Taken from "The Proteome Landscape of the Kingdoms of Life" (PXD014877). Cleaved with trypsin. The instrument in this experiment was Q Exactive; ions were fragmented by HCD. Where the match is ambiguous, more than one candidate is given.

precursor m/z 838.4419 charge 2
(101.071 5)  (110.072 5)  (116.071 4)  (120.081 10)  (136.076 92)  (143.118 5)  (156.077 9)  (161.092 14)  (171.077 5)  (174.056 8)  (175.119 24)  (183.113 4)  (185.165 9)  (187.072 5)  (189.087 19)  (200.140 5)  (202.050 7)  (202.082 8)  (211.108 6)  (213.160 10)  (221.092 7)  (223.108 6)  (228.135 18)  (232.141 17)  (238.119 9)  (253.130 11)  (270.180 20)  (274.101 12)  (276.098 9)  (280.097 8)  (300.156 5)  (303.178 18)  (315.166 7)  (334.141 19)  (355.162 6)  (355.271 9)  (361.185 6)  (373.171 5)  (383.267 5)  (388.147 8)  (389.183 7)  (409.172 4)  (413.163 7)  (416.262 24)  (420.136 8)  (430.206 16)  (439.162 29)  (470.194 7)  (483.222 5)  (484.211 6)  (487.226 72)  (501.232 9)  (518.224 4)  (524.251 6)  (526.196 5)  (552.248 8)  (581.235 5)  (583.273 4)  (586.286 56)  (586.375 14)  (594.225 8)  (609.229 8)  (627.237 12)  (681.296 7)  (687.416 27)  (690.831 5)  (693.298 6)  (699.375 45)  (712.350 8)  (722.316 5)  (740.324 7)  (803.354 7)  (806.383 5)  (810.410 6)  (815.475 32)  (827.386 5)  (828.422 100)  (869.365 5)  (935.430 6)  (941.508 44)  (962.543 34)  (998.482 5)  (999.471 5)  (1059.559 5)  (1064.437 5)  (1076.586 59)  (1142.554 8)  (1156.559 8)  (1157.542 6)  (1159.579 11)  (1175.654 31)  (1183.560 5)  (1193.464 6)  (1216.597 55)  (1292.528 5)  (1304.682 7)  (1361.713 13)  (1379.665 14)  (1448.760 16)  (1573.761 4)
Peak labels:
y1 +R: 175.119
y2 +G: 232.141
y3 +A: 303.178
y4 +L: 416.262
y7 +TGI: 687.416
y8 +Q: 815.475
y9 +F: 962.543
y10 +N: 1076.586
y11 +V: 1175.654
y13 +GE: 1361.713
y14 +S: 1448.760
b2 +LN: 228.135
b3 +S: 315.166
b5 +GE: 501.232
y10-NH3: 1059.559
b2-NH3: 211.108
b4-NH3: 355.162
b5-H2O: 483.222
b6-NH3: 583.273
a2: 200.140
internal-SGE: 274.101
internal-VNF: 361.185
internal-SGEV: 373.171
internal-NSGE: 388.147
Imm-Q: 101.071
Imm-F: 120.081
Proposed peptide: LNSGEVNFQTGILAGR
Reliability: 99%
Modified residues: none
Molecular formula: C72H118N22O24
Calculated monoisotopic mass: 1674.8689 Da
Explained intensity: 29%
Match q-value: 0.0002
Species: Gallus gallus
Specificity: one end was not made by the enzyme